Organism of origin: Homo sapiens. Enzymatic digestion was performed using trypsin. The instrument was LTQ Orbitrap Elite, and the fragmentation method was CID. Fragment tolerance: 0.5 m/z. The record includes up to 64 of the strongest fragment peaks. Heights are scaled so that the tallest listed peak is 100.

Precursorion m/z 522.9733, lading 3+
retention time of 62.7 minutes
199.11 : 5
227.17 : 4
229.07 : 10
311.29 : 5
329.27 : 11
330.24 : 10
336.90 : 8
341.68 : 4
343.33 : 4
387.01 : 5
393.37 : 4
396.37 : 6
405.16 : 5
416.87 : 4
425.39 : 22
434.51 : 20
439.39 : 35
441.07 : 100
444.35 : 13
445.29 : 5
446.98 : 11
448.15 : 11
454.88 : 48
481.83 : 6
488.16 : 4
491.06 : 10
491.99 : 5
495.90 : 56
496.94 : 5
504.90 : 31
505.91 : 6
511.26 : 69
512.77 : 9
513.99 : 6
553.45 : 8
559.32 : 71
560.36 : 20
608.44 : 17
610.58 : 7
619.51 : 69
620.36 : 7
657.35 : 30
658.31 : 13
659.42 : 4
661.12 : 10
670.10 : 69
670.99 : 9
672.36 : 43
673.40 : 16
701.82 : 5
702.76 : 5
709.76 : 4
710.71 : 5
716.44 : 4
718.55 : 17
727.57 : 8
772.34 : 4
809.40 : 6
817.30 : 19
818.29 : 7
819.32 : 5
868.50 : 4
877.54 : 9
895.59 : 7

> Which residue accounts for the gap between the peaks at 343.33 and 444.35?
The spacing comes out at 101.02. That corresponds to threonine (T), residue mass 101.05.

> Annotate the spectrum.
343.33 is y3; 444.35 is y4; 559.32 is y5; 672.36 is y6; 336.90 is y6²⁺; 393.37 is y7²⁺; 619.51 is y11²⁺; 670.10 is y12²⁺; 446.98 is y12³⁺; 727.57 is y13²⁺; 229.07 is b2; 895.59 is b8; 504.90 is b9²⁺; 718.55 is y13-H2O²⁺; 877.54 is b8-H2O; 439.39 is b8-H2O²⁺; 495.90 is b9-H2O²⁺; 553.45 is b10-H2O²⁺; 661.12 is y12-H2O²⁺ or b12²⁺; 445.29 is y4 iso1; 560.36 is y5 iso1; 673.40 is y6 iso1

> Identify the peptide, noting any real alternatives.
LDTPIKNLLDTPVK (prob. 0.99)

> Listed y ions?
y3, y4, y5, y6, y7, y11, y12 and y13.

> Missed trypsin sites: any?
The chain stayed uncut after K6, which makes 1.

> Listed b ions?
b2, b8 and b9.